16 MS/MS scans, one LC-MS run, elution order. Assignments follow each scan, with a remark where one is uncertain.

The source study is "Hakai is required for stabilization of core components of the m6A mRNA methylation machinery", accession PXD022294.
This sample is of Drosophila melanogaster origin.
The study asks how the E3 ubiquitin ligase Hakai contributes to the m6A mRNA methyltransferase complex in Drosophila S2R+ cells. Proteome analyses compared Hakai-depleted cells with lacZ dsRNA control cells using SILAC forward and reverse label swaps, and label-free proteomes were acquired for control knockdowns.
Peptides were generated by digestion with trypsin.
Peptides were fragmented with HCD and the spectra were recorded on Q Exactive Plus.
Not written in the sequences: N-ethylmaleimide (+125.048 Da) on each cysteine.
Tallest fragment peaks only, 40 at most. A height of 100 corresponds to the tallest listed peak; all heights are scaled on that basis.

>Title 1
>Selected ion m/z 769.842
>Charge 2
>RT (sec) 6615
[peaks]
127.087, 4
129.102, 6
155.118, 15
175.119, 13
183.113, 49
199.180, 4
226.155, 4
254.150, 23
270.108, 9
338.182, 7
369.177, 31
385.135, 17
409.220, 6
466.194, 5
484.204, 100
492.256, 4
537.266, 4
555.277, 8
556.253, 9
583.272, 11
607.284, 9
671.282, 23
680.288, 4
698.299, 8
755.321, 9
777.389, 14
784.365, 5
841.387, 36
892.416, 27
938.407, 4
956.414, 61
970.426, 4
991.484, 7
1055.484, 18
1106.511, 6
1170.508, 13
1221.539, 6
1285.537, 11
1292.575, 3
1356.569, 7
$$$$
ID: (+26)-VGADDVDGIDM(ox)AYR, good, 85%; or none of these, speculative, 15%
Peak assignments:
155.118  a2
175.119  y1
183.113  b2
226.155  a3
254.150  b3
338.182  y2
369.177  b4
409.220  y3
466.194  b5-H2O
484.204  b5
492.256  y4-CH4SO
555.277  a6
556.253  y4
583.272  b6
607.284  y5-CH4SO
671.282  y5
680.288  b7-H2O
698.299  b7
755.321  b8
777.389  y7-CH4SO
784.365  y6
841.387  y7
892.416  y8-CH4SO
938.407  y8-H2O
956.414  y8
991.484  y9-CH4SO
1055.484  y9
1106.511  y10-CH4SO
1170.508  y10
1221.539  y11-CH4SO
1285.537  y11
1292.575  y12-CH4SO
1356.569  y12

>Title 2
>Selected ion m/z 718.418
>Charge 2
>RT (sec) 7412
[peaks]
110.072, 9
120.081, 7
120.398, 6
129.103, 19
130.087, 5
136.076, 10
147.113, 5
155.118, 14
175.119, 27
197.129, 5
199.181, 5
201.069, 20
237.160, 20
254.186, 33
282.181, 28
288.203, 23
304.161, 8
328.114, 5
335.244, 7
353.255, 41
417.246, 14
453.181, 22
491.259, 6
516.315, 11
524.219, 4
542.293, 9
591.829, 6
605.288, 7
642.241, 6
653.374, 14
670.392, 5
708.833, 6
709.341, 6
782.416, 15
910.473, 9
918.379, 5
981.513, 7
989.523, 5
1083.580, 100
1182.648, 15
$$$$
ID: (+26)-VKVPSGATPIGDLR, speculative, 35%; or none of these, fair, 65%
Peak assignments:
175.119  y1
197.129  internal VP
237.160  b2-NH3
254.186  b2
288.203  y2
335.244  b3-H2O
353.255  b3
542.293  y11^2
591.829  y12^2
670.392  y6
1083.580  y11
1182.648  y12

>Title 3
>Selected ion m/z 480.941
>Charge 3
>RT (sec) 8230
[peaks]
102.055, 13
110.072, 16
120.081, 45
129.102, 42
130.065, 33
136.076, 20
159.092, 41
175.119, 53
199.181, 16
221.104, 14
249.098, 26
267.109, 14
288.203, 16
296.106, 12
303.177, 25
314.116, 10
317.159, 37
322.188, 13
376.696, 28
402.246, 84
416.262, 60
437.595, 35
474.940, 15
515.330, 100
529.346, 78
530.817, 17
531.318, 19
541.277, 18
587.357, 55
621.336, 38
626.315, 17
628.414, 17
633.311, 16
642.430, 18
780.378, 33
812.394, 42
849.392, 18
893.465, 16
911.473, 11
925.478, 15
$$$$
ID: EHLRDFLIQIR at M+1, firm, 99%
Molecular formula: C65H106N20O17
Peak assignments:
102.055  a1
110.072  imm(H)
120.081  imm(F)
175.119  y1
249.098  b2-H2O
267.109  b2
288.203  y2
317.159  b5-H2O^2
416.262  y3
437.595  y10^3
529.346  y4
530.817  y8^2
531.318  y8^2 iso1
587.357  y9^2
633.311  b5-H2O
642.430  y5
780.378  b6-H2O
893.465  b7-H2O
911.473  b7

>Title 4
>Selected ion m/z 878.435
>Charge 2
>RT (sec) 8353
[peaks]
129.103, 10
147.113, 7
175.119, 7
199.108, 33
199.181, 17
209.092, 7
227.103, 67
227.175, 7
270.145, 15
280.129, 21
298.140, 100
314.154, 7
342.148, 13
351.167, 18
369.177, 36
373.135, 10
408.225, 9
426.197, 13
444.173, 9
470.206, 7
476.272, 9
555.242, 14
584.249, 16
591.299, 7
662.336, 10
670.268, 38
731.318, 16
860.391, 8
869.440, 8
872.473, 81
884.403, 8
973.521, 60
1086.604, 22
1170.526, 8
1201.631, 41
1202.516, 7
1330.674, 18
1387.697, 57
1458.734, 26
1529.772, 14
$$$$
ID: (+26)-EAAAGEDITPLADESIK, good, 90%
Peak assignments:
129.103  y1-H2O
147.113  y1
199.108  a2
209.092  b2-H2O
227.103  b2
270.145  a3
280.129  b3-H2O
298.140  b3
351.167  b4-H2O
369.177  b4
373.135  internal AGED
426.197  b5
476.272  y4
555.242  b6
591.299  y5
662.336  y6
670.268  b7
872.473  y8
884.403  b9
973.521  y9
1086.604  y10
1201.631  y11
1330.674  y12
1387.697  y13
1458.734  y14
1529.772  y15

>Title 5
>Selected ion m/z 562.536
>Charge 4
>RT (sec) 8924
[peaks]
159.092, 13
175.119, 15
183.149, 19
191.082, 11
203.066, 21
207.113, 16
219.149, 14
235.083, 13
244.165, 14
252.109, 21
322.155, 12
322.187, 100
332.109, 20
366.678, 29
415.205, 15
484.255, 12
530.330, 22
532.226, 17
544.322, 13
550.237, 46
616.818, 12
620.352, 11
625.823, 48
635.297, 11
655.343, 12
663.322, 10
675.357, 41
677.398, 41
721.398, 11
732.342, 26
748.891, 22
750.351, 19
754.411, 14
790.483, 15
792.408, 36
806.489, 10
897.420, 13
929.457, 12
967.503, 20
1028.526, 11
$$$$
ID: NHPNSLSFVEDAEKLKDFR at M+1, firm, 99%
Molecular formula: C99H152N28O32
Peak assignments:
175.119  y1
235.083  b2-NH3
252.109  b2
322.187  y2
366.678  b7-H2O^2
532.226  b5-H2O
550.237  b5
616.818  y10-H2O^2
625.823  y10^2
663.322  b6
675.357  y11^2
732.342  b7-H2O
748.891  y12^2
750.351  b7
792.408  y13^2
806.489  y6
897.420  b8

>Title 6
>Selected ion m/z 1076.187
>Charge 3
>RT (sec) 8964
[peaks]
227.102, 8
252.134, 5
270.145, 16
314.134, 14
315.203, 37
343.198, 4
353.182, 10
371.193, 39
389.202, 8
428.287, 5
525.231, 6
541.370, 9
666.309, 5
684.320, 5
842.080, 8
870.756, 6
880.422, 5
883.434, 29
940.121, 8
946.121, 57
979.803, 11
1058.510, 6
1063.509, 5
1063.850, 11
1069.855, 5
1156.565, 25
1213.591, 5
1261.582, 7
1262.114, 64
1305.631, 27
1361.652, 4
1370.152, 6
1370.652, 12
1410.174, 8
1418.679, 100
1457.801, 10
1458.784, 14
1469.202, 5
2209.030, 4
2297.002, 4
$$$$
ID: VSTTPESPNPVENEEEAGERVTSEDLLPAK at M+2, good, 90%
Molecular formula: C135H218N36O55
Peak assignments:
227.102  internal PE
270.145  b3-H2O
314.134  internal PES
315.203  y3
371.193  b4-H2O
389.202  b4
428.287  y4
525.231  internal PESPN
541.370  y5
684.320  b7-H2O
979.803  y27^3
1058.510  y19^2
1069.855  prec-NH3^3
1156.565  y21^2
1213.591  y22^2
1262.114  y23^2
1305.631  y24^2
1370.152  y25^2
1370.652  y25^2 iso1
1410.174  y26-NH3^2
1418.679  y26^2
1469.202  y27^2

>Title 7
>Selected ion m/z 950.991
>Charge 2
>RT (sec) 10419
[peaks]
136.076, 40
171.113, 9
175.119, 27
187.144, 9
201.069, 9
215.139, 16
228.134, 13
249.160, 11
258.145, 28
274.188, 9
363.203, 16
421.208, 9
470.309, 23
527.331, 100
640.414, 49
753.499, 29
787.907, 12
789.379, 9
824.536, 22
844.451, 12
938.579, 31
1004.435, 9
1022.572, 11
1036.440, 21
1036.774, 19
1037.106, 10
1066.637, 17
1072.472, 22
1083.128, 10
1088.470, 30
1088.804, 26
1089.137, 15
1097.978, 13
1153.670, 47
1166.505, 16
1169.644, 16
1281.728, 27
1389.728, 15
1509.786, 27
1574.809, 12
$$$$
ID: GLGYCQSQNALLGPVVR at M+1, firm, 99%
Molecular formula: C83H134N24O25S
Peak assignments:
136.076  imm(Y)
171.113  b2
175.119  y1
228.134  b3
274.188  y2
470.309  y4
527.331  y5
640.414  y6
753.499  y7
824.536  y8
938.579  y9
1066.637  y10
1153.670  y11
1281.728  y12
1509.786  y13

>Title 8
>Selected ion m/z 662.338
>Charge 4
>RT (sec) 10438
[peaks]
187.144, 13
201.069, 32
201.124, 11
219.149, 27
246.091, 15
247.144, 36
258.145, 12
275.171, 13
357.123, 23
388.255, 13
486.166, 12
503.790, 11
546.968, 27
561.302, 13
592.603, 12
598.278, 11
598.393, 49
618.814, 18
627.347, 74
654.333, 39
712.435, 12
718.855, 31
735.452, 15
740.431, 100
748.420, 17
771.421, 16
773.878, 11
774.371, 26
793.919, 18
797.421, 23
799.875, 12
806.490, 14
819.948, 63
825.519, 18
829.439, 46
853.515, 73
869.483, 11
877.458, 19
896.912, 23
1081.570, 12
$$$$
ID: LRDIEILCQEADDAEAHPIIQK at M+1, firm, 99%
Molecular formula: C114H185N31O39S
Peak assignments:
258.145  y2-NH3
275.171  y2
357.123  internal CQ
388.255  y3
486.166  internal CQE
503.790  y9^2
561.302  y10^2
598.278  y15^3
598.393  y5
618.814  y11^2
627.347  b5
654.333  y12^2
712.435  a6
718.855  y13^2
735.452  y6
740.431  b6
773.878  y14-H2O^2
774.371  y14-NH3^2
806.490  y7
825.519  a7
853.515  b7
896.912  y15^2
1081.570  b8

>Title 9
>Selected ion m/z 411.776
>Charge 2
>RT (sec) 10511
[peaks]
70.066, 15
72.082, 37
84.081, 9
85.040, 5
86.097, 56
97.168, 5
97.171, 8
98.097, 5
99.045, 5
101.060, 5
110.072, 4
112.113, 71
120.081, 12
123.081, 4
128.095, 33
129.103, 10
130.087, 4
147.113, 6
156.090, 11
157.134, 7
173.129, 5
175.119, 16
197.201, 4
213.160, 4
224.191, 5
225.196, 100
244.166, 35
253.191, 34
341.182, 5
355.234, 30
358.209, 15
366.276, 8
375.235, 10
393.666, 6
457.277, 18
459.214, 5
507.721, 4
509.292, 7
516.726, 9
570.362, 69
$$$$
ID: (+26)-LLLVNPK, fair, 80%; or none of these, speculative, 20%
Peak assignments:
70.066  imm(P)
72.082  imm(V)
84.081  imm(K-NH3)
86.097  imm(L/I)
112.113  a1
129.103  y1-H2O
130.087  y1-NH3
147.113  y1
213.160  internal LV
225.196  a2
244.166  y2
253.191  b2
341.182  y3-NH3
358.209  y3
366.276  b3
457.277  y4
570.362  y5

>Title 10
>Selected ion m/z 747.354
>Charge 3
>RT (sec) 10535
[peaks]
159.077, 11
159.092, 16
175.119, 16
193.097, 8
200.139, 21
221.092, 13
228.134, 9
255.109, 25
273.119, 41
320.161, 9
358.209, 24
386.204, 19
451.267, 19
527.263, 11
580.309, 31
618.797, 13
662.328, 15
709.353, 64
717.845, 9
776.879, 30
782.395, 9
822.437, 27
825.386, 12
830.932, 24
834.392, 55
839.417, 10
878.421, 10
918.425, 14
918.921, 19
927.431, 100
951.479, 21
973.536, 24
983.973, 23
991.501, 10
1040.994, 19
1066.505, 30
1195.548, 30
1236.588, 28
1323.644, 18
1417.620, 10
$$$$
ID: GTNLWDTQKEDEIEEYLR at M+1, firm, 99%
Molecular formula: C97H147N25O36
Peak assignments:
159.077  b2
159.092  imm(W)
175.119  y1
200.139  internal NL-CO
228.134  internal NL
255.109  b3-H2O
273.119  b3
358.209  a4
386.204  b4
451.267  y3
580.309  y4
662.328  y10^2
709.353  y5
717.845  y11-NH3^2
776.879  y12^2
822.437  y6
825.386  y13-H2O^2
834.392  y13^2
918.425  y14-H2O^2
918.921  y14-NH3^2
927.431  y14^2
951.479  y7
983.973  y15^2
1040.994  y16^2
1066.505  y8
1195.548  y9
1323.644  y10
1417.620  b12

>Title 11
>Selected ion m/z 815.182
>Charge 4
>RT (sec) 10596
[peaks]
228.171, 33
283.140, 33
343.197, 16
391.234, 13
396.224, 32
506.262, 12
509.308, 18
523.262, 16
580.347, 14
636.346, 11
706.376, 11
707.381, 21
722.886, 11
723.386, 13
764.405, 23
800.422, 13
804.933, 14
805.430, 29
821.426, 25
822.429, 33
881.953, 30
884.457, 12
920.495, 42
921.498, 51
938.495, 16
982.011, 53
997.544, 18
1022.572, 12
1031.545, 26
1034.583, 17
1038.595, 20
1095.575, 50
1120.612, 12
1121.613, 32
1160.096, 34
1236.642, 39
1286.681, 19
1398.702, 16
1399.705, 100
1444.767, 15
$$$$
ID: NPALIASASLEGAVSIYSLHGGTHHLVQTANK at M+1, good, 90%
Molecular formula: C143H230N42O45
Peak assignments:
283.140  b3
343.197  internal IASA
396.224  b4
509.308  b5
580.347  b6
800.422  y15^2
881.953  y16^2
921.498  b10-NH3
938.495  y17^2
982.011  y18^2
1031.545  y19^2
1095.575  y21^2
1160.096  y22^2

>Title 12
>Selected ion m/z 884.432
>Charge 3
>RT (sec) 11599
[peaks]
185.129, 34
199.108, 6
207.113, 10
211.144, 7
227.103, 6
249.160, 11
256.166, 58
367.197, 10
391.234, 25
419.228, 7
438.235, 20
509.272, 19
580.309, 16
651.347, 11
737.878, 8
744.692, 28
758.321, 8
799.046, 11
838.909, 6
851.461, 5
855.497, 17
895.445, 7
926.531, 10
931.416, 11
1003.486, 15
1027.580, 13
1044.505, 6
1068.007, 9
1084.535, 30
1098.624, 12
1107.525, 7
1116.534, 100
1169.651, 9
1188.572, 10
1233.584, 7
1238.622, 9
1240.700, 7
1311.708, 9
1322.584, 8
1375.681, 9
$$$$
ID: LAAYPESELSDVHEM(ox)LQNTFLAR at M+1, good, 90%
Molecular formula: C116H180N30O39S
Peak assignments:
185.129  b2
199.108  internal PE-CO
227.103  internal PE
256.166  b3
391.234  a4
419.228  b4
737.878  y12^2
799.046  y20^3
838.909  y14^2
895.445  y15^2
1003.486  y17^2
1068.007  y18^2
1084.535  y19-CH4SO^2
1107.525  y19-H2O^2
1116.534  y19^2
1233.584  y21^2
1238.622  y10
1375.681  y11

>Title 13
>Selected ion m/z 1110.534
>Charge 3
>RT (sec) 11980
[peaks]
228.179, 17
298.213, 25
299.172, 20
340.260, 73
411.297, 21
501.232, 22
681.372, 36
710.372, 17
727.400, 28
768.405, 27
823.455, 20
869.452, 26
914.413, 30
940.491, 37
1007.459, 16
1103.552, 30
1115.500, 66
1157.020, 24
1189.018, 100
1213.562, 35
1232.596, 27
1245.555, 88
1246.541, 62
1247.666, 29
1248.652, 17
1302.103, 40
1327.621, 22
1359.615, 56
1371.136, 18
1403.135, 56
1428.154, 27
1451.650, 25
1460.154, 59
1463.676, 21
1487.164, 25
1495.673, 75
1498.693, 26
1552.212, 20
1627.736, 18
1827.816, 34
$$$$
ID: LLLANADIIM(diox)SESVAEEHEEYATSPFYVR, good, 85%; or none of these, speculative, 15%
Molecular formula: C147H225N35O51S
Peak assignments:
298.213  internal LLA
299.172  internal LAN
340.260  b3
411.297  b4
681.372  y5
768.405  y6
869.452  y7
914.413  y15^2
940.491  y8
1007.459  y17^2
1103.552  y9
1115.500  y19^2
1232.596  y10
1403.135  y24^2
1451.650  y25-NH3^2
1460.154  y25^2
1487.164  y26-NH3^2
1495.673  y26^2
1498.693  y12
1552.212  y27^2
1627.736  y13
1827.816  y15

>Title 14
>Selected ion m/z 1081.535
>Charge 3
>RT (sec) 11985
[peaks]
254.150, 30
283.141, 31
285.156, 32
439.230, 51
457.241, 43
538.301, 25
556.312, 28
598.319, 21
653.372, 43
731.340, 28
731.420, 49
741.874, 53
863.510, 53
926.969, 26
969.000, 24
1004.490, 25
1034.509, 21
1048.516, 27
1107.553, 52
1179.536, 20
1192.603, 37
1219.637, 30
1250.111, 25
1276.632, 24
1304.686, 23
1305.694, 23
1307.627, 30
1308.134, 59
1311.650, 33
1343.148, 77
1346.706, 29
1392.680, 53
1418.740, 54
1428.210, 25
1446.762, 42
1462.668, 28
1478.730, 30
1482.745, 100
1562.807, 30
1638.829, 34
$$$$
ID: GQVTAVADDGIFVDVDGVPESM(ox)KYPFVNVR at M+2, good, 90%
Molecular formula: C144H222N36O47S
Peak assignments:
254.150  internal GVP
285.156  b3
439.230  b5-H2O
457.241  b5
538.301  b6-H2O
556.312  b6
731.420  y6
741.874  y12^2
926.969  y16^2
1107.553  y19^2
1192.603  y21^2
1250.111  y22^2
1307.627  y23^2
1308.134  y23^2 iso1
1343.148  y24^2
1392.680  y25^2
1418.740  y12-CH4SO
1428.210  y26^2
1478.730  y27^2
1482.745  y12
1638.829  y14

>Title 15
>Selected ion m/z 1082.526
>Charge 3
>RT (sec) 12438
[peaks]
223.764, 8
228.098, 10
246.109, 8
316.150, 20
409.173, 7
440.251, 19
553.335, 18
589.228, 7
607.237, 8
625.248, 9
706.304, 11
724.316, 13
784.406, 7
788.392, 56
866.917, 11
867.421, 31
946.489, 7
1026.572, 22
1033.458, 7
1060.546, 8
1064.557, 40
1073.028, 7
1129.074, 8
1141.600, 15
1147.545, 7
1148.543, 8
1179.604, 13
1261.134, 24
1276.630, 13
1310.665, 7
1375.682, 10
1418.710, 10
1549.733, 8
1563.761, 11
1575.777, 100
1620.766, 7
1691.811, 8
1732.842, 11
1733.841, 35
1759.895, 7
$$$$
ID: SSAYSEVYTEPLSAAIPSSYN(deam)GHGSLLSSLR at M+1, good, 90%
Molecular formula: C142H218N36O51
Peak assignments:
228.098  b3-H2O
246.109  b3
316.150  internal SEV
409.173  b4
440.251  internal PLSAA
553.335  internal PLSAAI
607.237  b6-H2O
625.248  b6
706.304  b7-H2O
724.316  b7
788.392  y15^2
1026.572  y10
1064.557  y21^2
1129.074  y22^2
1141.600  y11
1179.604  y23^2
1261.134  y24^2
1310.665  y25^2
1418.710  y27^2
1575.777  y15
1759.895  y17

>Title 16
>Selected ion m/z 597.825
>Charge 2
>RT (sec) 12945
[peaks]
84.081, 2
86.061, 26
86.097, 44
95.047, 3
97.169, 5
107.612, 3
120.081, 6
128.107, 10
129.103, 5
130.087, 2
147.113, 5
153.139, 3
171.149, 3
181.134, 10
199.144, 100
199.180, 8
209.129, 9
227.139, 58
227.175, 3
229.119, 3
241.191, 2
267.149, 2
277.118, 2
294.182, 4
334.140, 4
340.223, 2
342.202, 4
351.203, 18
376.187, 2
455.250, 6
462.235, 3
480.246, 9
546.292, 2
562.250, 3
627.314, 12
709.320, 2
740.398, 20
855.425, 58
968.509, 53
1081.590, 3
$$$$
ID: (ac)-ALIDLFEGFK, fair, 80%; or none of these, speculative, 20%
Peak assignments:
84.081  imm(K-NH3)
86.061  a1
86.097  imm(L/I)
120.081  imm(F)
129.103  y1-H2O
130.087  y1-NH3
147.113  y1
199.144  a2
199.180  internal LI-CO
209.129  b2-H2O
227.139  b2
227.175  internal LI
229.119  internal ID
277.118  internal FE
294.182  y2
334.140  internal FEG
340.223  b3
342.202  internal LID
351.203  y3
376.187  internal DLF
455.250  b4
462.235  y4-H2O
480.246  y4
627.314  y5
740.398  y6
855.425  y7
968.509  y8
1081.590  y9